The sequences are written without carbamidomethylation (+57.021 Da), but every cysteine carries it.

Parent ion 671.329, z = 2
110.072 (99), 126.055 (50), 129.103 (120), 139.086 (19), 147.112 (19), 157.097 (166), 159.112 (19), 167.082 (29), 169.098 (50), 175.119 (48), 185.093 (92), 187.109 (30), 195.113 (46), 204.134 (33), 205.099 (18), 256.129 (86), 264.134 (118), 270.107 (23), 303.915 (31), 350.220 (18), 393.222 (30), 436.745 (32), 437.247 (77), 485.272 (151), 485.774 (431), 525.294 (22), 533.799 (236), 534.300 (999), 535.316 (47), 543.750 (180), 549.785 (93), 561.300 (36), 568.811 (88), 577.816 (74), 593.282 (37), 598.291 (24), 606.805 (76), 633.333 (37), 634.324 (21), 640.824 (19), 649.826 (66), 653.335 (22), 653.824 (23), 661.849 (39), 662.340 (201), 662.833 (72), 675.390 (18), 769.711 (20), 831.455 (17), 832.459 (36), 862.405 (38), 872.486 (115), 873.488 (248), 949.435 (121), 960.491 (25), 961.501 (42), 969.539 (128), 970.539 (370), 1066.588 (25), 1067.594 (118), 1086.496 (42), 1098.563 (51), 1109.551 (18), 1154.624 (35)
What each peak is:
- y1, 175.119
- y6, 633.333
- y8, 862.405
- y9, 949.435
- y10, 1086.496
- y10(2+), 543.750
- y11(2+), 593.282
- b1, 157.097
- b3, 393.222
- a1, 129.103
- imm H, 110.072
Peptide call: (carb)-LVHSNDGTQTAR, medium, 80%
Measured neutral mass: 1340.643 Da

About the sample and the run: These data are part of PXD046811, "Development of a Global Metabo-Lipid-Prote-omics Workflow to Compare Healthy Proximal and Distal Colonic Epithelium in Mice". Organism: Mus musculus. Protease for the digest: trypsin. Data were collected with HCD fragmentation on Q Exactive HF-X.